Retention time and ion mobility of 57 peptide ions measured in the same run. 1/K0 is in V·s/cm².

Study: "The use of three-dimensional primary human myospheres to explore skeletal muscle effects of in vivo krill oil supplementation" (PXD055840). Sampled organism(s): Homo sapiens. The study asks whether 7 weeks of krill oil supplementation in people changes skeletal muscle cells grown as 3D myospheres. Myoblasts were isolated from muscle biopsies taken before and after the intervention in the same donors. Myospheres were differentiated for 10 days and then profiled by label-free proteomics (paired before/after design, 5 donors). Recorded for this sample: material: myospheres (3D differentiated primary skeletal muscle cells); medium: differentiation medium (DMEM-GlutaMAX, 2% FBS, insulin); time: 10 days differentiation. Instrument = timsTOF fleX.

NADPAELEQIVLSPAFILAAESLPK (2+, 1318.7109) RT 42.1 min; 1/K0 = 1.275
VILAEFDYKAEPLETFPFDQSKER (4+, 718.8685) RT 35.1 min; 1/K0 = 0.978
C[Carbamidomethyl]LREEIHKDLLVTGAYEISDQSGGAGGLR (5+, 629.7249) RT 28.9 min; 1/K0 = 0.914
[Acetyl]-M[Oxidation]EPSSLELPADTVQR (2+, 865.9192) RT 30.2 min; 1/K0 = 1.045
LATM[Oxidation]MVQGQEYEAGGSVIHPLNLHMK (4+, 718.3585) RT 28.2 min; 1/K0 = 0.890
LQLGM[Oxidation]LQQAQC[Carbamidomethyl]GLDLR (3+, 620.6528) RT 31.5 min; 1/K0 = 0.868
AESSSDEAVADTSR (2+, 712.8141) RT 7.9 min; 1/K0 = 0.918
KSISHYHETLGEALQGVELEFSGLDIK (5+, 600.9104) RT 37.6 min; 1/K0 = 0.858
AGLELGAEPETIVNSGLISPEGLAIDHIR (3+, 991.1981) RT 39.5 min; 1/K0 = 1.051
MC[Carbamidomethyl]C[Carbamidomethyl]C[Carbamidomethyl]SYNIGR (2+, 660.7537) RT 15.2 min; 1/K0 = 0.891
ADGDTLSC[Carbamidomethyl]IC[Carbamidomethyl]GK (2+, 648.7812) RT 17.9 min; 1/K0 = 0.895
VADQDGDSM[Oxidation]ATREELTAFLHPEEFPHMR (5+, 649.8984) RT 32.6 min; 1/K0 = 0.894
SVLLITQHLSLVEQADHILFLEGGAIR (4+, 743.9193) RT 41.9 min; 1/K0 = 0.960
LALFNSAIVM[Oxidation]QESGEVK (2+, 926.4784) RT 33.1 min; 1/K0 = 1.094
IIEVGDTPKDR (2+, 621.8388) RT 12.1 min; 1/K0 = 0.915
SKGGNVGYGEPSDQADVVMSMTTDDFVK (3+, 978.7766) RT 32.8 min; 1/K0 = 0.972
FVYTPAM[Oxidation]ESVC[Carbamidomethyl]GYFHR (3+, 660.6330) RT 28.6 min; 1/K0 = 0.886
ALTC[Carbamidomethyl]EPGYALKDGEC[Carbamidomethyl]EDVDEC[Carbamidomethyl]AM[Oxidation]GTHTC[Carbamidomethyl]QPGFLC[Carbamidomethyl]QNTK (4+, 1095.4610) RT 24.8 min; 1/K0 = 1.012
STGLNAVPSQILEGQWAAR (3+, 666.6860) RT 35.5 min; 1/K0 = 0.887
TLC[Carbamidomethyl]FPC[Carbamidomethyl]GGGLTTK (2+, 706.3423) RT 26.6 min; 1/K0 = 0.958
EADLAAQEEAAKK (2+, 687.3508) RT 9.3 min; 1/K0 = 0.946
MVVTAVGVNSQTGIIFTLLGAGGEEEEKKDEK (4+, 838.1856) RT 39.8 min; 1/K0 = 1.023
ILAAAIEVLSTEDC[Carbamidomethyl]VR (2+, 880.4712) RT 36.5 min; 1/K0 = 1.129
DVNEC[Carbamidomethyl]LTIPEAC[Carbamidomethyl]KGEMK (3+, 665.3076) RT 22.9 min; 1/K0 = 0.889
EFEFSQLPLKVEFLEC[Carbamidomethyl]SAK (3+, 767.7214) RT 33.5 min; 1/K0 = 0.890
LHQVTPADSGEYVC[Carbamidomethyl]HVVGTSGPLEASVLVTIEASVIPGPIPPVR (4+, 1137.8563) RT 42.0 min; 1/K0 = 1.135
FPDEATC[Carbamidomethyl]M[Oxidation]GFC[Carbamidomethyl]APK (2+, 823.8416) RT 22.8 min; 1/K0 = 1.023
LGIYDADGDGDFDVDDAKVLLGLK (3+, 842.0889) RT 40.4 min; 1/K0 = 1.025
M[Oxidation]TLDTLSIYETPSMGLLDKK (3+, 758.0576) RT 34.0 min; 1/K0 = 0.979
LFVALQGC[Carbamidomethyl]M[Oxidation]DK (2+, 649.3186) RT 25.1 min; 1/K0 = 0.927
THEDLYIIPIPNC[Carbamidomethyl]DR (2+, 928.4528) RT 31.1 min; 1/K0 = 1.098
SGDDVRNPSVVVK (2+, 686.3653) RT 11.8 min; 1/K0 = 0.918
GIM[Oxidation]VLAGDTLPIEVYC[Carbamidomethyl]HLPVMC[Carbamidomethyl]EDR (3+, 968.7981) RT 40.1 min; 1/K0 = 0.983
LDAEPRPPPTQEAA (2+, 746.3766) RT 15.5 min; 1/K0 = 0.948
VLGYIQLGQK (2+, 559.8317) RT 26.6 min; 1/K0 = 0.864
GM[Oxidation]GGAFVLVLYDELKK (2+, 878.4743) RT 38.9 min; 1/K0 = 1.162
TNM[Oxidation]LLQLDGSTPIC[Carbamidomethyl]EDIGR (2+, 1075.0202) RT 32.9 min; 1/K0 = 1.184
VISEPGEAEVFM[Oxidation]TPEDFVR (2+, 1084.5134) RT 34.1 min; 1/K0 = 1.175
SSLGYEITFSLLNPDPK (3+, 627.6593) RT 40.6 min; 1/K0 = 0.893
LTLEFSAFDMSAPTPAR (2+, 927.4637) RT 37.8 min; 1/K0 = 1.102
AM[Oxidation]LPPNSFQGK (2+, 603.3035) RT 16.6 min; 1/K0 = 0.862
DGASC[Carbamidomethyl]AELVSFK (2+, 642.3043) RT 25.7 min; 1/K0 = 0.897
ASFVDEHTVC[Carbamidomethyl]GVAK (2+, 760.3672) RT 18.4 min; 1/K0 = 1.033
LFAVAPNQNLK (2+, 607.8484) RT 23.9 min; 1/K0 = 0.916
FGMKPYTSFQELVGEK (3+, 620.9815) RT 32.0 min; 1/K0 = 0.862
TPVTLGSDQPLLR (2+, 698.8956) RT 27.1 min; 1/K0 = 0.963
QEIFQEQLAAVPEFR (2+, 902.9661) RT 34.9 min; 1/K0 = 1.070
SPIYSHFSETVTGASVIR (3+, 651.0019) RT 27.6 min; 1/K0 = 0.903
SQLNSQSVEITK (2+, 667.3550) RT 15.6 min; 1/K0 = 0.911
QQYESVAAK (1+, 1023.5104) RT 8.2 min; 1/K0 = 1.276
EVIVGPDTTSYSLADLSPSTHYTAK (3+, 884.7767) RT 31.5 min; 1/K0 = 1.047
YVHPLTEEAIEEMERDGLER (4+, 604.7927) RT 31.3 min; 1/K0 = 0.871
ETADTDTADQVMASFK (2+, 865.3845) RT 29.6 min; 1/K0 = 1.047
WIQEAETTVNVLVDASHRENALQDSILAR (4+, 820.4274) RT 38.7 min; 1/K0 = 0.987
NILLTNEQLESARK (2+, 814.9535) RT 21.6 min; 1/K0 = 1.054
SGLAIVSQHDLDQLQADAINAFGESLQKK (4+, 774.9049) RT 41.0 min; 1/K0 = 0.985
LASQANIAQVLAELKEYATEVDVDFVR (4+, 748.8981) RT 42.1 min; 1/K0 = 0.951